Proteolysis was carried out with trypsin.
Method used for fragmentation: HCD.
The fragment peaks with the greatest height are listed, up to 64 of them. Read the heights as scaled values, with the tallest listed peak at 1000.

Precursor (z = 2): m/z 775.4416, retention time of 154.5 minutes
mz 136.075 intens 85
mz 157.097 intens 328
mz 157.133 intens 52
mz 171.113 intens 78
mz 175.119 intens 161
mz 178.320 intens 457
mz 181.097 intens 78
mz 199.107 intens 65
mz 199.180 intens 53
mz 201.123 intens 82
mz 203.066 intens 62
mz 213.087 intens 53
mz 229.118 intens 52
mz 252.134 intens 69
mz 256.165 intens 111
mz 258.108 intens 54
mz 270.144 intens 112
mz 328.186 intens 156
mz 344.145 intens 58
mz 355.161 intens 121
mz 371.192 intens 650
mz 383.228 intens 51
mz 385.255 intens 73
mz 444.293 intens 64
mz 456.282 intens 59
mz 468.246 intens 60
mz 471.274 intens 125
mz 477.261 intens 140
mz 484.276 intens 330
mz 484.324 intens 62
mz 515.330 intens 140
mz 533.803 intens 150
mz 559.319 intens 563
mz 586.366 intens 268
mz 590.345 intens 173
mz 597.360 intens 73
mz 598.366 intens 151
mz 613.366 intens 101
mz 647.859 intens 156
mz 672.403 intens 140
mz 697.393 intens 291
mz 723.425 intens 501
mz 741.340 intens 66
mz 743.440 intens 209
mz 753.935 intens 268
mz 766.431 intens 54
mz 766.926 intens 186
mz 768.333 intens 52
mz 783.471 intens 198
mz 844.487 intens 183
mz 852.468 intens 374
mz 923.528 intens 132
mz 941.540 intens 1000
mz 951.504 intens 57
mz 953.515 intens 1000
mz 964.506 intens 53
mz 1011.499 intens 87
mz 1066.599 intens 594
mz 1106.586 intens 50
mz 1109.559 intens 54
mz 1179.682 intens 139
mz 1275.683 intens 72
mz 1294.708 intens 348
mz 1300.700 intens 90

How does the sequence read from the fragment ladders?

The precursor is at m/z 775.4416, its charge is 2+, and its neutral mass is 1548.869 Da.

The y ions, taken from the C-terminus, build up from water plus a proton (19.018):
y1 175.119: +156.101 = R
y? 444.293: +269.174 = a mass that would fit L/I + R
y? 515.330: +71.037 = A
y? 586.366: +71.036 = A
y? 723.425: +137.059 = H
y? 852.468: +129.043 = E
y? 953.515: +101.047 = T
y? 1066.599: +113.084 = L/I
y? 1179.682: +113.083 = L/I
y? 1294.708: +115.026 = D
From the end of the y ladder to the whole peptide (MH+): 255.17 = a mass that would fit R + V

b ions: N-terminus first, starting mass one proton (1.007):
b? 157.097: +156.090 = a mass that would fit R, or G + V
b? 256.165: +99.068 = V
b? 371.192: +115.027 = D
b? 484.276: +113.084 = L/I
b? 597.360: +113.084 = L/I
b? 964.506: +367.146 = a gap, not read here
b? 1106.586: +142.080 = a gap consistent with A + A

These steps get as far as [156.090]VDLLTEHAA[269.174]R, leaving the gaps open. Mass does not tell L from I, so L stands for either.

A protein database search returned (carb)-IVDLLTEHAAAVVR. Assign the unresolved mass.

(carb)-I weighs 156.090, for the gap of 156.090.
AVV weighs 269.174, for the gap of 269.174.
Total: 1548.862 Da calculated, 1548.869 Da from the precursor.

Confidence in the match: probable
Annotation:
157.10  b1
171.11  AV internal
175.12  y1
201.12  DL-CO internal
229.12  DL internal
256.17  b2
328.19  VDL internal
371.19  b3
444.29  y4
456.28  a4
477.26  y9²⁺
484.28  b4
515.33  y5
533.80  y10²⁺
586.37  y6
590.35  y11²⁺
597.36  b5
647.86  y12²⁺
697.39  y13²⁺
723.43  y7
766.43  precursor-H2O²⁺
766.93  precursor-NH3²⁺
852.47  y8
953.52  y9
964.51  b8
1066.60  y10
1106.59  b10
1179.68  y11
1294.71  y12